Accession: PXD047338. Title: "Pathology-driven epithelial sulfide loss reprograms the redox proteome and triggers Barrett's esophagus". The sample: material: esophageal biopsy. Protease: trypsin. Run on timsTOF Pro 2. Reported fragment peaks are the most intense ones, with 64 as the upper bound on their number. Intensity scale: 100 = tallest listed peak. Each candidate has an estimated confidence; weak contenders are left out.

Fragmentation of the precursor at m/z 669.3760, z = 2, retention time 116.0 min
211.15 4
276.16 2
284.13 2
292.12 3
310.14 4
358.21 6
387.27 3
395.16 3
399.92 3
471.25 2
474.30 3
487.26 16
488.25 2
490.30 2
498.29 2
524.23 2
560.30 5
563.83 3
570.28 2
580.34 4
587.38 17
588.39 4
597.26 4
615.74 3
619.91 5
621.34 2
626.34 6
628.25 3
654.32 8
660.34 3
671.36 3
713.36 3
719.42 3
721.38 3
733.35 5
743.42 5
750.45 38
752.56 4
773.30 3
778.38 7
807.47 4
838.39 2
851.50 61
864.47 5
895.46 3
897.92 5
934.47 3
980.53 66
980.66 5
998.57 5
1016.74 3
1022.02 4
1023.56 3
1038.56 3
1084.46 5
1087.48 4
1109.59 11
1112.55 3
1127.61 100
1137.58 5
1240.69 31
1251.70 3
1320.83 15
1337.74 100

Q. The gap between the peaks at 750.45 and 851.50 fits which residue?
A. Observed 101.05, residue mass 101.05, matched to threonine (T).

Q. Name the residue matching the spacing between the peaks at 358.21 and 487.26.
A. Spacing 129.05 -> glutamate (E), residue mass 129.04.

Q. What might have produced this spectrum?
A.
1. PLFETYLSVLR: 99%

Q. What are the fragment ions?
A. 358.21: b3, 387.27: y3, 474.30: y4, 487.26: b4, 587.38: y5, 733.35: b6-H2O, 750.45: y6, 851.50: y7, 864.47: b7, 980.53: y8, 1109.59: y9-H2O, 1127.61: y9, 1240.69: y10, 1337.74: precursor

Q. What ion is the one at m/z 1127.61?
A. The m/z 1127.61 peak is y9, meaning the last 9 residues (FETYLSVLR), charge 1+.

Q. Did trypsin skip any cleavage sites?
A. None present.

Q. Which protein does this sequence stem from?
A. Keratin, type II cytoskeletal 4 (KRT4, P19013), residues 186 to 196.

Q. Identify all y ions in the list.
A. y3, y4, y5, y6, y7, y8, y9 and y10.